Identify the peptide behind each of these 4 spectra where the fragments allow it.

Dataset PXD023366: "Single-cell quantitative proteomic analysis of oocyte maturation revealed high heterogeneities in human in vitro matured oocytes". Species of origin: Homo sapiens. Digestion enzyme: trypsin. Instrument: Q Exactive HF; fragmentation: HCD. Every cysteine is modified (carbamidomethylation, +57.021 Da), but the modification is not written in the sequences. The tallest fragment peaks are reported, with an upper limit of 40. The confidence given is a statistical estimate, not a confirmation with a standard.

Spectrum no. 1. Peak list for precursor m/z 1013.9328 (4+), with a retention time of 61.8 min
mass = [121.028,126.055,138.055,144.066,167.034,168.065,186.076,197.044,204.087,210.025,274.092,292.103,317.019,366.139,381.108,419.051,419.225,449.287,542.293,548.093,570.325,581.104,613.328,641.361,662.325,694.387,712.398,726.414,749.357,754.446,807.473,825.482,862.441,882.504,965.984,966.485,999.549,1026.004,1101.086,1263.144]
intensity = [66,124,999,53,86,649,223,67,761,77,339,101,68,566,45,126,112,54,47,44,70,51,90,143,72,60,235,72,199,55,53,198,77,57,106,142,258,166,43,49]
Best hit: not identified

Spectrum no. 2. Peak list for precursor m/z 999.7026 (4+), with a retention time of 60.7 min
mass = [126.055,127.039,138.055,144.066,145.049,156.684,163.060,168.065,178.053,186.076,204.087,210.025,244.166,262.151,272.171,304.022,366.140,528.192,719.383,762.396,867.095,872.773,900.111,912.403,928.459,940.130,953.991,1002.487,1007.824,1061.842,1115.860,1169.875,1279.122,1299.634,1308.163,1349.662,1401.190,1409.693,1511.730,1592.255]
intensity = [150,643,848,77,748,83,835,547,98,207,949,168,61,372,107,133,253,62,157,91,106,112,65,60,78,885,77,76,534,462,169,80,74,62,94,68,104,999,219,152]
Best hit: no reliable match

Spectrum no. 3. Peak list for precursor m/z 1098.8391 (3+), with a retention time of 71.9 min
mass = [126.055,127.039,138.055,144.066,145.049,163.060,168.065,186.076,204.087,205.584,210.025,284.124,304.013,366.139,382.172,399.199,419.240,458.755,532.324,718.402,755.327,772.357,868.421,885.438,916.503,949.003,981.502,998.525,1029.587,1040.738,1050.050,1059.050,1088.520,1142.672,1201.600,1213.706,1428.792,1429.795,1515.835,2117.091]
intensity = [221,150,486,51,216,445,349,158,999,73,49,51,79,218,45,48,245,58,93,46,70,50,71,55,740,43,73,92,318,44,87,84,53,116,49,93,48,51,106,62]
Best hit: no peptide assigned

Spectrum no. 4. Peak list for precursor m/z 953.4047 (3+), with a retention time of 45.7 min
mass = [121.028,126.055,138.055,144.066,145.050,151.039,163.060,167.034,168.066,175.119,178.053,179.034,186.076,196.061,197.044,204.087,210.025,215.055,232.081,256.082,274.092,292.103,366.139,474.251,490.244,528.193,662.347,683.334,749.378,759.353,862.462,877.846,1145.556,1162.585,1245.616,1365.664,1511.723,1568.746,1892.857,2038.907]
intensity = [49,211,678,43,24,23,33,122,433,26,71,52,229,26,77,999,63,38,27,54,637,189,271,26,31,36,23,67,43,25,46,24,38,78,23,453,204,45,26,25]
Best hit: WN[Glycan:HexNAc3Hex4Fuc1NeuAc1]LSASDITR selected as M+1 [90%]
Ion assignments: 138.055 ox HexNAc fragment; 144.066 ox HexNAc fragment; 168.066 ox HexNAc-2H2O; 175.119 y1+; 186.076 ox HexNAc-H2O; 204.087 ox HexNAc; 274.092 ox NeuAc-H2O; 292.103 ox NeuAc; 366.139 ox HexHexNAc; 528.193 ox Hex2HexNAc; 662.347 y6+; 683.334 Y1++; 749.378 y7+; 862.462 y8+; 1162.585 Y0+; 1365.664 Y1+; 1511.723 Y1+Fuc+; 1568.746 Y2+; 1892.857 Y4+